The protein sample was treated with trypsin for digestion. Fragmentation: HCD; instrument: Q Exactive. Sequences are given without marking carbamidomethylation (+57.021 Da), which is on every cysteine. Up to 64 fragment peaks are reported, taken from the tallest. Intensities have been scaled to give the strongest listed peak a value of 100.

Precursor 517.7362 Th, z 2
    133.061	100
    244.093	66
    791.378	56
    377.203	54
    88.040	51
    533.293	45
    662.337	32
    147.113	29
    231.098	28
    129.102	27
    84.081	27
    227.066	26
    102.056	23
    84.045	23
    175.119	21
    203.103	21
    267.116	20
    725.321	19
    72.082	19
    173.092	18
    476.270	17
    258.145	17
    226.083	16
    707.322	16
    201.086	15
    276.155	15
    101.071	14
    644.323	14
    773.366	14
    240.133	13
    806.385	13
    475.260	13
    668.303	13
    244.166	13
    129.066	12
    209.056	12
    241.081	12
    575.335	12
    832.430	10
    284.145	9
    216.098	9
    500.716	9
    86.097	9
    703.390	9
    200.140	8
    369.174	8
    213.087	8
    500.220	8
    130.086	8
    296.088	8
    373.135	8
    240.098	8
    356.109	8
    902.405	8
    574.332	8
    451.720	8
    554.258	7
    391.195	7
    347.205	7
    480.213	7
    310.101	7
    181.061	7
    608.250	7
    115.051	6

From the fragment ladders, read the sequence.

The precursor is at m/z 517.7362, its charge is 2+, and its neutral mass is 1033.458 Da.

Here is the y series, read from the C-terminus and starting from water plus a proton (19.018):
y1 147.113: +128.095 = K
y2 276.155: +129.042 = E
y3 377.203: +101.048 = T
y4 476.270: +99.067 = V
y5 533.293: +57.023 = G
y6 662.337: +129.044 = E
y7 791.378: +129.041 = E
Subtract the last y ion from the whole peptide (MH+): 243.09 = maybe D + Q, or E + N, or G + W; order not shown

b ladder, starting at 1.007 for a proton, read from the N-terminus:
b2 244.093: +243.086 = maybe D + Q, or E + N, or G + W; order not shown
b3 373.135: +129.042 = E

Result: (243.086 Da)EEGVTEK, incomplete where a mass is shown.

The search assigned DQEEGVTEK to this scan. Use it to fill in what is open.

243.086: DQ, 243.086 by calculation
Total: 1033.456 Da calculated, 1033.458 Da from the precursor.

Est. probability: 0.99
Ions assigned:
immonium V: 72.082
immonium E-H2O: 84.045
immonium K-NH3: 84.081
a1: 88.040
immonium Q: 101.071
immonium E: 102.056
y1-H2O: 129.102
y1-NH3: 130.086
y1: 147.113
TE-CO internal: 203.103
TE-H2O internal: 213.087
a2: 216.098
b2-H2O: 226.083
b2-NH3: 227.066
TE internal: 231.098
b2: 244.093
y2-H2O: 258.145
y2: 276.155
b3-NH3: 356.109
b3: 373.135
y3: 377.203
y4: 476.270
y5: 533.293
y6-H2O: 644.323
y6: 662.337
y7-H2O: 773.366
y7: 791.378
y8-NH3: 902.405